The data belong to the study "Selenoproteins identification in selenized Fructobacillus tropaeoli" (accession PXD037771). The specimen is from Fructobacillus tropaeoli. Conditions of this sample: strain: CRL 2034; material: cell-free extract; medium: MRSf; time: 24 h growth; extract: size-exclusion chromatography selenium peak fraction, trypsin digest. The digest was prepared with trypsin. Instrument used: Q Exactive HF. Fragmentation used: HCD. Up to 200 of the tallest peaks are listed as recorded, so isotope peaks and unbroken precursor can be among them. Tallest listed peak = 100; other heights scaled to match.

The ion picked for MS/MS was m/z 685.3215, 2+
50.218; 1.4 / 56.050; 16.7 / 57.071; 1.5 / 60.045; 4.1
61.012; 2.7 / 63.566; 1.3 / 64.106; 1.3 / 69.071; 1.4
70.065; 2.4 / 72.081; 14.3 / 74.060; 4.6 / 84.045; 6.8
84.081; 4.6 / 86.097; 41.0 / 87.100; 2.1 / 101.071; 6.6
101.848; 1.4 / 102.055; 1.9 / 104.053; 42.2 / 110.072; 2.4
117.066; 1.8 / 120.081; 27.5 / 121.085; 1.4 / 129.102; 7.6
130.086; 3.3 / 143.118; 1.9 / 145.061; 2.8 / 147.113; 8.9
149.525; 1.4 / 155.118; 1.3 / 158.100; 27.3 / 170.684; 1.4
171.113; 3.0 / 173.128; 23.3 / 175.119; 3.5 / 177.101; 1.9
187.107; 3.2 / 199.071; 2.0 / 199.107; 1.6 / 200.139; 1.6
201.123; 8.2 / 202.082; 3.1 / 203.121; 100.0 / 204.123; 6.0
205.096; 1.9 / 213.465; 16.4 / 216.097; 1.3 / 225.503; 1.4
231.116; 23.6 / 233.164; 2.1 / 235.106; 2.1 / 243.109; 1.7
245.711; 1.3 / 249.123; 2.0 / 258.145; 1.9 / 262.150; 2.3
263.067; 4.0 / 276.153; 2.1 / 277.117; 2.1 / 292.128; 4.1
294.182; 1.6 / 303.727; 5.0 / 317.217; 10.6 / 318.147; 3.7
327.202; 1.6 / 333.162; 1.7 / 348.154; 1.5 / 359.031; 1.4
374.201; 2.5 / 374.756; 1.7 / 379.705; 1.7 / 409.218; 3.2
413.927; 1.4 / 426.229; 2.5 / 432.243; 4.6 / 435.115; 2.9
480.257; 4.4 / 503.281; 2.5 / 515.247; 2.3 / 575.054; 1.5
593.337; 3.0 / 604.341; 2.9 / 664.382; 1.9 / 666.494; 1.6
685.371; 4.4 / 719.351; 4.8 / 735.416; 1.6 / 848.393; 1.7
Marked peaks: 175.119 is y1 +R | 262.150 is y2 +S | 409.218 is y3 +F | 480.257 is y4 +A | 593.337 is y5 +L | 664.382 is y6 +A | 735.416 is y7 +A | 201.123 is b2 +TV | 348.154 is b3 +M(+15.99) | 74.060 is a1 | 173.128 is a2 | 327.202 is int. AALA | 435.115 is int. M(+15.99)DGD | 60.045 is immonium S | 72.081 is immonium V | 86.097 is immonium L/I | 104.053 is immonium M | 120.081 is immonium F | 87.100 is immonium L/I 13C | 121.085 is immonium F 13C
Possible peptides:
  TVM(+15.99)DGDAALAFSR - 0.99
Modifications: oxidation on M3; Chemical formula: C57H92N16O21S; Theoretical neutral mass: 1368.6344 Da; Mass error: -4.3 ppm; Share of listed intensity explained: 35%; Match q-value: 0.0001; Observed mass: 1368.628 Da; Stretches of unproven order: T1-V2, D4-D6